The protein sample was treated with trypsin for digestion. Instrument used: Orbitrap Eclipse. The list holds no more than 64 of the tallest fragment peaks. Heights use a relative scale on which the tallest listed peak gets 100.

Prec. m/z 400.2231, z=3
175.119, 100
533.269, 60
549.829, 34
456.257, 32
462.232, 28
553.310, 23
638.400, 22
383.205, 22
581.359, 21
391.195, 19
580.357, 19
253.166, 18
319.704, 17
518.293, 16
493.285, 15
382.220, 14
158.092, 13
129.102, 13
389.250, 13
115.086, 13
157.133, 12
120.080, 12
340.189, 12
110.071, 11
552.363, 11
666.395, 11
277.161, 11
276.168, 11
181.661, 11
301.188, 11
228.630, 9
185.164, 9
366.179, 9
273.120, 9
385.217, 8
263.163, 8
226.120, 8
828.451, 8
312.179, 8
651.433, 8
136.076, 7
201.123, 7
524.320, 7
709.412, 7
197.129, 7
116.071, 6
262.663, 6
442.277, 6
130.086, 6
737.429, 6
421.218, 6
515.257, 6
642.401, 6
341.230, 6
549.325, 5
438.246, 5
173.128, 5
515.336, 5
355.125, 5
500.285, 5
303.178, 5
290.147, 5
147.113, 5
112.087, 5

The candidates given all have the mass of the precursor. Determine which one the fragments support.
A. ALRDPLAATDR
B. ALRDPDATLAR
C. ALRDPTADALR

Candidate A. Series b and y, matched ions: 12 for A, 6 for B and 6 for C.

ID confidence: very high, 99%
Assigned peaks:
112.087: imm. R-NH3
157.133: a2
158.092: y1-NH3
175.119: y1
228.630: b4++
273.120: y2-NH3
277.161: b5++
290.147: y2
341.230: b3
391.195: y3
438.246: b4-H2O
456.257: b4
462.232: y4
515.257: y5-H2O
533.269: y5
553.310: b5
638.400: a6
666.395: b6
737.429: b7